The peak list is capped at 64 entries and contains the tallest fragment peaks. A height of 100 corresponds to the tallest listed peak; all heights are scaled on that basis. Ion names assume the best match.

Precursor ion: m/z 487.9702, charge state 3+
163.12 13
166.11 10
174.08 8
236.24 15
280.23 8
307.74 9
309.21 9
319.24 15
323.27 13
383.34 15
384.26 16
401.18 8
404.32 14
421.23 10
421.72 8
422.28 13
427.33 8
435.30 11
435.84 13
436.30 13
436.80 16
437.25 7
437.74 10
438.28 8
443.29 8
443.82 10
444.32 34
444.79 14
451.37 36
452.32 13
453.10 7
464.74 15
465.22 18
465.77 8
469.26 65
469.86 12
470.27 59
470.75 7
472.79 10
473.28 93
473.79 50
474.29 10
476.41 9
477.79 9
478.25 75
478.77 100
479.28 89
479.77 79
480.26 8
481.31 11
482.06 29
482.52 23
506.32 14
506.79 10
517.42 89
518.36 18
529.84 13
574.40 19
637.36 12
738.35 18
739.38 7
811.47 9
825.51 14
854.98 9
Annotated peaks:
404.32 b(1)
451.37 y(1)
452.32 y(1) 13C
473.28 y(5)²⁺
482.06 parent-H2O³⁺
506.32 b(6)²⁺
517.42 b(2)
518.36 b(2) 13C
529.84 y(6)²⁺
637.36 y(2)
825.51 b(5)
Leading candidate: (itraq8)-VLPPNWK(itraq8), 95%
Chemical formula: C56[13C]14H112N16[15N]2O15 | Matched intensity: 25% | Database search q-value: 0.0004 | Order not fixed by the main ion series: P3-N5

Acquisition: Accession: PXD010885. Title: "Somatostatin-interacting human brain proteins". Sample origin: Homo sapiens. Recorded for this sample: material: brain frontal lobe extract; clinical group: non-dementia postmortem; extract: streptavidin affinity capture eluate with biotinylated somatostatin peptide baits; mixed baits: SST28, SST14, SST14Δ7–10 control. Digestion protease: trypsin. Setup: Orbitrap Fusion ETD, CID. The fragment scans are low resolution (about ±0.5 m/z).